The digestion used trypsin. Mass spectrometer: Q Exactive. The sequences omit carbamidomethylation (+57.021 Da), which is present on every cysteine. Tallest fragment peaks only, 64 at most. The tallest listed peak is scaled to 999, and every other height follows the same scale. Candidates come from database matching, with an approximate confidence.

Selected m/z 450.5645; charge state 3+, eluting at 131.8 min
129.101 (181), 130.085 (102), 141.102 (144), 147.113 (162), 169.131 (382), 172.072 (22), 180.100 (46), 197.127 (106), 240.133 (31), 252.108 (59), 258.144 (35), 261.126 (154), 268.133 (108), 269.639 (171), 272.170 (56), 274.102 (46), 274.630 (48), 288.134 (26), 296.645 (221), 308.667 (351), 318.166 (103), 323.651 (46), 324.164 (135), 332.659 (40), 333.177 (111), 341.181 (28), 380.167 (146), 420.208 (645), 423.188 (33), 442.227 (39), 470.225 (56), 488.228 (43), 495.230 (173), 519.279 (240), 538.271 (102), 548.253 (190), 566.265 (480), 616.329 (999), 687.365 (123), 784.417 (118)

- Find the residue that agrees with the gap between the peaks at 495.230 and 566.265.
  Between the peaks lies a gap of 71.035, matching alanine (A), for which the residue mass is 71.037.

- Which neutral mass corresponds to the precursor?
  1348.672 Da, the result of (m/z minus 1.00728) times 3.

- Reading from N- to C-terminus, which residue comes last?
  Lysine, K.

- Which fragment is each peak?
  147.113 [y1], 333.177 [y3], 420.208 [y4], 519.279 [y5], 616.329 [y6], 308.667 [y6^2], 687.365 [y7], 784.417 [y8], 324.164 [b3], 495.230 [b5], 566.265 [b6], 129.101 [y1-H2O], 130.085 [y1-NH3], 258.144 [y2-H2O], 548.253 [b6-H2O], 274.630 [b6-H2O^2], 323.651 [b7-NH3^2], 538.271 [a6], 172.072 [internal-NG], 197.127 [internal-PV], 240.133 [internal-APA], 252.108 [internal-HN], 274.102 [internal-SGE], 341.181 [internal-PVSG], 380.167 [internal-HNGA], 470.225 [internal-PVSGE]

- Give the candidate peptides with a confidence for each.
  SVHNGAPAPVSGEK
ID confidence: confident
Runners-up: none

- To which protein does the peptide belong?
  Collagen alpha-3(VI) chain (COL6A3, P12111), residues 1015 to 1028.

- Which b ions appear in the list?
  b3, b5 and b6.